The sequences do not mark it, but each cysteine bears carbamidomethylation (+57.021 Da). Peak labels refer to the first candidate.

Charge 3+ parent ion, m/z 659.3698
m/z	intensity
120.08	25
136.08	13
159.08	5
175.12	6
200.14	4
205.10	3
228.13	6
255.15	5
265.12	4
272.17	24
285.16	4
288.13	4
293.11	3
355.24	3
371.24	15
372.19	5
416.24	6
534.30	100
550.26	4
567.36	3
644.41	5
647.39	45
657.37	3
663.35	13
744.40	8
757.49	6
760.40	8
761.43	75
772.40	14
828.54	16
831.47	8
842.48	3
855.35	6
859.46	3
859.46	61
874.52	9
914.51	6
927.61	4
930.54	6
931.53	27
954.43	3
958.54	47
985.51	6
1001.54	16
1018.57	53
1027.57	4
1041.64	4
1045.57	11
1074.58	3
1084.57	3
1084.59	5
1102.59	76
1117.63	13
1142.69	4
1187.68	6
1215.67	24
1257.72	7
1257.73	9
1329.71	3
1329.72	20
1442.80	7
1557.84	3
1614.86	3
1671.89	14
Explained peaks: [(175.12, "y1"), (272.17, "y2"), (371.24, "y3"), (534.30, "y4"), (647.39, "y5"), (761.43, "y6"), (874.52, "y7"), (931.53, "y8"), (1018.57, "y9"), (1117.63, "y10"), (293.11, "b2"), (550.26, "b4"), (663.35, "b5"), (760.40, "b6"), (859.46, "b7"), (958.54, "b8"), (1045.57, "b9"), (1102.59, "b10"), (1215.67, "b11"), (1329.72, "b12"), (1442.80, "b13"), (255.15, "y2-NH3"), (744.40, "y6-NH3"), (914.51, "y8-NH3"), (1001.54, "y9-NH3"), (372.19, "b6-NH3 2+"), (1027.57, "b9-H2O"), (1084.59, "b10-H2O"), (265.12, "a2"), (831.47, "a7"), (930.54, "a8"), (1187.68, "a11"), (200.14, "internal LN-CO"), (228.13, "internal LN"), (285.16, "internal GLN"), (136.08, "imm. Y")]
Best hit: YETRLPVVSGLNIYVPR (confidence 99%)
PTMs: none; Elemental formula: C91H146N24O25; Calculated monoisotopic mass: 1975.0891 Da; Cleavages seen: 14 of 16; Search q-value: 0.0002; Observed mass: 1975.088 Da; Order not fixed by the main ion series: Y1-E2, T3-R4

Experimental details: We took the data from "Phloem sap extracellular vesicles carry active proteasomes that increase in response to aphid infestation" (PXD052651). Sample source (organism): Cucumis melo var. momordica. Sample conditions: material: phloem sap extracellular vesicles. The digesting enzyme was trypsin. The instrument was TripleTOF 5600.